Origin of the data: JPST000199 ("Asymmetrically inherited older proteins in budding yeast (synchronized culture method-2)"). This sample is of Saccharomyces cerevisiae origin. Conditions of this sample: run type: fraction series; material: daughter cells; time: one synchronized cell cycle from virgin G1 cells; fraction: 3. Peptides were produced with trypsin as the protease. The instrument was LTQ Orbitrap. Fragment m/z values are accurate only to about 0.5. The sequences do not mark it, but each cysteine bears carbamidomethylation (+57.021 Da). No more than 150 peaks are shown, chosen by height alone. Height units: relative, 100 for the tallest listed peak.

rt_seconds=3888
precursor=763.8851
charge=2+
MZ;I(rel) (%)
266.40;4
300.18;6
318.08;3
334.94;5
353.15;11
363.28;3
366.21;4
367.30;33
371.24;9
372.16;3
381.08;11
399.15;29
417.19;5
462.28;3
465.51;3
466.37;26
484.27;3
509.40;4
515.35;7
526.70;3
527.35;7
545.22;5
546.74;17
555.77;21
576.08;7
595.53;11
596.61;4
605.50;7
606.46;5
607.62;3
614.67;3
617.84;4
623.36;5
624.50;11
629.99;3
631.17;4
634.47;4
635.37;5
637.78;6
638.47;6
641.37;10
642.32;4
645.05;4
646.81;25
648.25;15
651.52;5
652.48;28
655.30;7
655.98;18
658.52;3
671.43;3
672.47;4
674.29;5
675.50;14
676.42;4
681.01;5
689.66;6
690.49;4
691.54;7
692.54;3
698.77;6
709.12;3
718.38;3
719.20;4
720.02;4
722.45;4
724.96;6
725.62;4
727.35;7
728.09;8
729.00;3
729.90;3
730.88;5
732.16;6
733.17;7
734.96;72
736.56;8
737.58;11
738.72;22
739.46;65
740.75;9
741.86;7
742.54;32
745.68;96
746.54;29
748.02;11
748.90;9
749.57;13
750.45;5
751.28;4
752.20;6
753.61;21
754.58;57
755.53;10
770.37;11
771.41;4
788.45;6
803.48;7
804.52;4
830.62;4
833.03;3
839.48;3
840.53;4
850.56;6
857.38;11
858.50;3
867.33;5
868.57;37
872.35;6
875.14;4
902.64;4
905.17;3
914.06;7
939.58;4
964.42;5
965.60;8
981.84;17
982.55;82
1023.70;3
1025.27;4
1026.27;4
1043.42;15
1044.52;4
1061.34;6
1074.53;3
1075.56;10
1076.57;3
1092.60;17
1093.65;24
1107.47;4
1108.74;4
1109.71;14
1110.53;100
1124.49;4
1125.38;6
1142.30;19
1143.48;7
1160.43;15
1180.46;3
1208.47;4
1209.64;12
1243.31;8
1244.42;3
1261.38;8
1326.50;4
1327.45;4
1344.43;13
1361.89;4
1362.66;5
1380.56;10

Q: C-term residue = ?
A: K, lysine.

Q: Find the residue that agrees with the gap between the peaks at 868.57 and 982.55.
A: For a gap of 113.98, the match is asparagine (N), with residue mass 114.04.

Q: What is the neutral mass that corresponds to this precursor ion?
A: Evaluating 2 × (m/z − 1.00728) gives 1525.756 Da.

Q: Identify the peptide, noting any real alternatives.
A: ESTVQNESGEVTLK[Label:13C(6)]
Confidence: 99%
Next best: n/a

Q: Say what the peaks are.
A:
- 1110.53: y10
- 982.55: y9
- 739.46: y7
- 754.58: prec-H2O^2+
- 868.57: y8
- 367.30: y3
- 399.15: b4-H2O
- 652.48: y6
- 466.37: y4
- 1093.65: y10-NH3
- 555.77: y10^2+
- 655.98: y12^2+
- 1092.60: y10-H2O
- 1160.43: b11
- 1043.42: b10-H2O
- 1209.64: y11
- 857.38: b8-H2O
- 595.53: y5
- 770.37: b7-H2O
- 641.37: b6-H2O
- 527.35: b5-H2O
- 300.18: b3-H2O
- 788.45: b7
- 417.19: b4
- 635.37: y6-NH3
- 545.22: b5
- 722.45: y7-NH3
- 596.61: y5 M+1
- 858.50: b8-H2O M+1
- 318.08: b3